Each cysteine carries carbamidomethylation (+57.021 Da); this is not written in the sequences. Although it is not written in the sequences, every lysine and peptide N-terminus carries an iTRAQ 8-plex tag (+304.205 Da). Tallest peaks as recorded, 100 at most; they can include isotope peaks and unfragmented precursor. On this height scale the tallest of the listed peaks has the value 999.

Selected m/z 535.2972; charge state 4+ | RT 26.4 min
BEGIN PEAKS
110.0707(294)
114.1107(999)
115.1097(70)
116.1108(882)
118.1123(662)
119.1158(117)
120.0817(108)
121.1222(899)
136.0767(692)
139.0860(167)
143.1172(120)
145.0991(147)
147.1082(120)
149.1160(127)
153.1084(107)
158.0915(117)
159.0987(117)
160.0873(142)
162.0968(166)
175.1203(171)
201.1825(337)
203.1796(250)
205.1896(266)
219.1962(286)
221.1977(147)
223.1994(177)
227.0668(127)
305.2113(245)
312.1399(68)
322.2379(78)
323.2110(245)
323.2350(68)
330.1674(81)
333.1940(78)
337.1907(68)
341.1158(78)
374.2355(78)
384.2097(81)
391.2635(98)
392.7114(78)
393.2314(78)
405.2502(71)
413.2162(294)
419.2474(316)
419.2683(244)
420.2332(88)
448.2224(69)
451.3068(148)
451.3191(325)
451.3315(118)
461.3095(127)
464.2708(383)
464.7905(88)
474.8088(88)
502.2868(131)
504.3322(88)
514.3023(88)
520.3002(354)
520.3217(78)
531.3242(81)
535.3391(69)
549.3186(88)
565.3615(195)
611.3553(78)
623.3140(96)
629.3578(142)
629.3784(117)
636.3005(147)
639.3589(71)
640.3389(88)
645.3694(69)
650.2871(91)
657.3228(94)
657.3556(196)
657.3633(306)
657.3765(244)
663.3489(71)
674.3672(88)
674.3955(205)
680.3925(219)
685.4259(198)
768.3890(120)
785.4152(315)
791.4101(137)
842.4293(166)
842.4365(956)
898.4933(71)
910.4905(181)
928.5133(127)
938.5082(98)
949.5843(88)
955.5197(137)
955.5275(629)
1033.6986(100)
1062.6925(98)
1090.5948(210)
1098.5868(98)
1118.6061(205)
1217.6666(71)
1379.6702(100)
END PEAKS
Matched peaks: 451.3191 [y_1], 565.3615 [y_2], 680.3925 [y_3], 520.3002 [b_2], 657.3633 [b_3], 785.4152 [b_4], 842.4365 [b_5], 955.5275 [b_6], 1118.6061 [b_7], 1217.6666 [b_8], 663.3489 [y_3-NH3], 791.4101 [y_4-NH3], 502.2868 [b_2-H2O], 639.3589 [b_3-H2O], 640.3389 [b_3-NH3], 768.3890 [b_4-NH3], 384.2097 [b_4-H2O(2+)], 413.2162 [b_5-NH3(2+)], 938.5082 [b_6-NH3], 629.3578 [a_3], 1090.5948 [a_7], 110.0707 [imm(H)], 136.0767 [imm(Y)], 305.2113 [cleaved tag], 114.1107 [reporter], 115.1097 [reporter], 116.1108 [reporter], 118.1123 [reporter], 119.1158 [reporter], 121.1222 [reporter]
Candidate: TNHQGIYVLQDNK
How sure: confident
Modifications: only the fixed ones
Theoretical neutral mass: 2137.1741 Da
Mass error: -6.7 ppm
Intensity explained: 51%
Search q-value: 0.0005
Protein: Trafficking protein particle complex subunit 6B (TRAPPC6B, A0ABI7X8H7)
Location: 105-117
Observed mass: 2137.160 Da

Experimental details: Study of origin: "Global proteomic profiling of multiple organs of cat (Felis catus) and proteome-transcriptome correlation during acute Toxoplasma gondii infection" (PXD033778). Sample source (organism): Felis catus. Sample details: time: 7 days post-infection. Protein digestion was performed with trypsin. Data were collected on TripleTOF 5600.